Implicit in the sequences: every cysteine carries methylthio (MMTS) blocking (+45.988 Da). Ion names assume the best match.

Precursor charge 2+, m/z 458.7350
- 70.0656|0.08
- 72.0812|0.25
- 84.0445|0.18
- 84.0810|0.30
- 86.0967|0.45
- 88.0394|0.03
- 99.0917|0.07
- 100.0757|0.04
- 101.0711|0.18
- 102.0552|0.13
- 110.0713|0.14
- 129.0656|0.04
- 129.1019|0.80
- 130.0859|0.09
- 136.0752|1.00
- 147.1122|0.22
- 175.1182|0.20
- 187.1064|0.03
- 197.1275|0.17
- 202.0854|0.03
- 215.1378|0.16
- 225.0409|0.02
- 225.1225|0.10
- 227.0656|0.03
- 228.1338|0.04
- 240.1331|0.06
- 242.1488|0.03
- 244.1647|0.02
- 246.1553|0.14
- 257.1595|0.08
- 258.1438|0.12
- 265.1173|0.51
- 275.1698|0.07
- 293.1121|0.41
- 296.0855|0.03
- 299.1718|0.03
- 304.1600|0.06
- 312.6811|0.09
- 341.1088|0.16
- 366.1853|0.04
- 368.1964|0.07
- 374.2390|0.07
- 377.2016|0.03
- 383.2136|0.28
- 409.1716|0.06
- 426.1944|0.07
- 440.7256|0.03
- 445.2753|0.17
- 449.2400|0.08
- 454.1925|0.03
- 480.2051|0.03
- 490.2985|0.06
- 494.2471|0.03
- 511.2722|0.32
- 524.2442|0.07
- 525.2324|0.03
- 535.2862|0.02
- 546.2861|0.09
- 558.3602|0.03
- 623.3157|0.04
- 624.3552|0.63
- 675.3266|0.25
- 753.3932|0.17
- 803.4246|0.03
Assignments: Imm-E-18 (84.0445), Imm-L/I (86.0967), Imm-Q (101.0711), Imm-E (102.0552), Imm-H (110.0713), Imm-Y (136.0752), y1 (175.1182), internal LQ (242.1488), y2 (246.1553), a2 (265.1173), b2 (293.1121), y5(2+) (312.6811), y3-17 (366.1853), y6-18(2+) (368.1964), y6(2+) (377.2016), y3 (383.2136), y4-17 (494.2471), y4 (511.2722), y5 (624.3552), y6 (753.3932)
Assignment: YELQHAR
Conf.: 0.99
Modifications: none
Molecular formula: C40H61N13O12
Calculated mass: 915.4563 Da
Bond coverage: 6 of 6
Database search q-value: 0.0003
Species: Saccharomyces cerevisiae
Neutral mass: 915.455 Da

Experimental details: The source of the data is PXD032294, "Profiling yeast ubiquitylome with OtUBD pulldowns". The origin of the sample is Saccharomyces cerevisiae. Sample conditions: material: whole cell lysate, affinity pulldown eluate; medium: YPD; time: mid-exponential phase. The proteins had been digested by trypsin. Acquisition was done on Q Exactive.